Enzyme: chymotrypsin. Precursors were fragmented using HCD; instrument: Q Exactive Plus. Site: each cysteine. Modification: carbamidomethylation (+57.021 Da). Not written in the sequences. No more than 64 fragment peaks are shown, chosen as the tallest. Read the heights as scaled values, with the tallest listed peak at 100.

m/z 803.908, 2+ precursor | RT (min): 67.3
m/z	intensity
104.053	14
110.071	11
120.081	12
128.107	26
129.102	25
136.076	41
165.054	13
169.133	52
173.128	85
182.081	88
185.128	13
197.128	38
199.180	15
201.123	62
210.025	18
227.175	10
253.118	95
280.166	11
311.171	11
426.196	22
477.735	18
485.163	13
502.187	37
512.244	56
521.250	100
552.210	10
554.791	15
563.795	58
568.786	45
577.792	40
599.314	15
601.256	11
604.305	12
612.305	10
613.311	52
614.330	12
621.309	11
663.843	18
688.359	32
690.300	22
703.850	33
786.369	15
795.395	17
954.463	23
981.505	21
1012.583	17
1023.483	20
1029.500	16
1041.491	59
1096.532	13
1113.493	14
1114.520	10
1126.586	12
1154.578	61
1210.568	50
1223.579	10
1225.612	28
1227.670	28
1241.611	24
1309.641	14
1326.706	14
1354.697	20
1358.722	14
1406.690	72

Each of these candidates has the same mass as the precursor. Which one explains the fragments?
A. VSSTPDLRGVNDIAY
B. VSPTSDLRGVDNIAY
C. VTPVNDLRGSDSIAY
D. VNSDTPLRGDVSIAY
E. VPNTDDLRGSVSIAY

Select C (VTPVNDLRGSDSIAY).

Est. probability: 99%
Interpreted peaks:
136.08  imm(Y)
169.13  int PV-CO
173.13  a2
182.08  y1
185.13  int IA
197.13  int PV
201.12  b2
253.12  y2
280.17  b3-H2O
311.17  int PVN
426.20  y8-NH3(2+)
568.79  b11-H2O(2+)
577.79  b11(2+)
612.31  b12-H2O(2+)
621.31  b12(2+)
703.85  y13(2+)
795.40  precursor-NH3(2+)
981.51  y9
1096.53  y10
1126.59  a11
1154.58  b11
1210.57  y11
1241.61  b12
1309.64  y12
1326.71  a13
1354.70  b13
1406.69  y13